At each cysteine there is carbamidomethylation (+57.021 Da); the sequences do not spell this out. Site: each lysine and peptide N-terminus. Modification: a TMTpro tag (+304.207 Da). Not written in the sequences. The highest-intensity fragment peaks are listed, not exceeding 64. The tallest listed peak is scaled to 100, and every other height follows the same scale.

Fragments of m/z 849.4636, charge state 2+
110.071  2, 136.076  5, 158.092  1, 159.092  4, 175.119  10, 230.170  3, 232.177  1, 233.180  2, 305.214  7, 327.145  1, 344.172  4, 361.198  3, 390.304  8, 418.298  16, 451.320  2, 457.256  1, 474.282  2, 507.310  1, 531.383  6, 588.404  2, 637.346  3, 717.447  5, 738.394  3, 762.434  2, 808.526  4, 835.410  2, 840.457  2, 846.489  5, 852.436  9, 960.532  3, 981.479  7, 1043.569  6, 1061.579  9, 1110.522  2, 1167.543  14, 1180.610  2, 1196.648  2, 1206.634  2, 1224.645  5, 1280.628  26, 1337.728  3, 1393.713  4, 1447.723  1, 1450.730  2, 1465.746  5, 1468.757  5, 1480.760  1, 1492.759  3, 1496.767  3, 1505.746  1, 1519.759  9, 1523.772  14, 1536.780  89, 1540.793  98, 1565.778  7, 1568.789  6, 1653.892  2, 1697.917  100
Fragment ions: 175.119 = y1 +R; 361.198 = y2 +W; 474.282 = y3 +L; 637.346 = y4 +Y; 738.394 = y5 +T; 852.436 = y6 +N; 981.479 = y7 +E; 1110.522 = y8 +E; 1167.543 = y9 +G; 1280.628 = y10 +L; 418.298 = b1 +I; 531.383 = b2 +L; 588.404 = b3 +G; 717.447 = b4 +E; 846.489 = b5 +E; 960.532 = b6 +N; 1061.579 = b7 +T; 1224.645 = b8 +Y; 1337.728 = b9 +L; 158.092 = y1-NH3; 344.172 = y2-NH3; 457.256 = y3-NH3; 835.410 = y6-NH3; 1043.569 = b7-H2O; 1206.634 = b8-H2O; 390.304 = a1; 1196.648 = a8; 840.457 = precursor-H2O 2+; 1697.917 = precursor; 136.076 = Imm-Y; 159.092 = Imm-W; 305.214 = cleaved tag
Best match: ILGEENTYLWR (confidence 99%)
Chemical formula: C72[13C]7H121N17[15N]2O22; Calculated mass: 1696.9109 Da; Bond coverage: 10 of 10; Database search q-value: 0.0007; Source protein: Solute carrier family 25 member 3 (Slc25a3, P16036); Protein positions: 145-155

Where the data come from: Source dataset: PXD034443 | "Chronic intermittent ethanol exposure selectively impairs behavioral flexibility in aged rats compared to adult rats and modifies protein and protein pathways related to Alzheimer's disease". Organism(s): Rattus norvegicus. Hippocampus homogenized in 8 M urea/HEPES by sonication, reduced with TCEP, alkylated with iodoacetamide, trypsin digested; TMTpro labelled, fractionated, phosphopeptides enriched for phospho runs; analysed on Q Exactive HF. Cleavage enzyme: trypsin. The experiment used Q Exactive HF as its mass spectrometer.